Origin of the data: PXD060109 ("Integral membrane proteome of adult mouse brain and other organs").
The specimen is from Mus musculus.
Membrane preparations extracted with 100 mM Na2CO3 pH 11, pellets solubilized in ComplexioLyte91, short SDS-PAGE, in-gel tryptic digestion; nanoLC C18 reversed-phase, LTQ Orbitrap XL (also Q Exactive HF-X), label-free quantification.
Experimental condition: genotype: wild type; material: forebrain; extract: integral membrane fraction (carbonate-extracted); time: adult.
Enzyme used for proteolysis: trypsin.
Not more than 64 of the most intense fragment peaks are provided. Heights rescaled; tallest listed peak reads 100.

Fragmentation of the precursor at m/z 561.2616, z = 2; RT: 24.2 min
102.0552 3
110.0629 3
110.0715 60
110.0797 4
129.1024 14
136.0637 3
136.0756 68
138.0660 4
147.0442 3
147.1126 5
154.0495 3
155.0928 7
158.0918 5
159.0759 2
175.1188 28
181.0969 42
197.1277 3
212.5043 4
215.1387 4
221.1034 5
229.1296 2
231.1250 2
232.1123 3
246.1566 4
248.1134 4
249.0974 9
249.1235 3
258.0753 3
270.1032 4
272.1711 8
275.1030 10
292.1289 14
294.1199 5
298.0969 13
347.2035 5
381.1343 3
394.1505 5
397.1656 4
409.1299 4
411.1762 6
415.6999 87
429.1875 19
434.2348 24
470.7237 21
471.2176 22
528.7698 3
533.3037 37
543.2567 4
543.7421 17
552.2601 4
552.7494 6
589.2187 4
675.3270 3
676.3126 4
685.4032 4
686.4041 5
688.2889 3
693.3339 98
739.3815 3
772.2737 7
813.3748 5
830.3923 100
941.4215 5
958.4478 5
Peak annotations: y(1) at 175.1188 | y(2) at 246.1566 | y(3) at 347.2035 | y(4) at 434.2348 | y(5) at 533.3037 | y(6) at 693.3339 | y(7) at 830.3923 | y(7) 2+ at 415.6999 | y(8) at 958.4478 | b(2) at 292.1289 | b(3) at 429.1875 | b(4) at 589.2187 | b(5) at 688.2889 | y(1)-NH3 at 158.0918 | y(2)-NH3 at 229.1296 | y(6)-H2O at 675.3270 | y(6)-NH3 at 676.3126 | y(8)-NH3 at 941.4215 | y(8)-H2O 2+ at 470.7237 | y(8)-NH3 2+ at 471.2176 | b(2)-NH3 at 275.1030 | b(3)-H2O at 411.1762 | precursor-H2O 2+ at 552.2601 | precursor-NH3 2+ at 552.7494 | int(HC[+57.0215]-CO) at 270.1032 | int(HC[+57.0215]) at 298.0969 | int(HC[+57.0215]V) at 397.1656 | immonium H at 110.0715 | immonium Y at 136.0756
Possible sequences: {"YQHC[+57.0215]VSTAR": 0.99}
Chemical formula: C46H72N16O15S | Theoretical neutral mass: 1120.5084 Da | Error: +0.2 ppm | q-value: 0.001 | From protein: MICOS complex subunit Mic25 (Chchd6, Q91VN4) | Location: 263-271 | Organism: Mus musculus | Order not shown by the fragments: none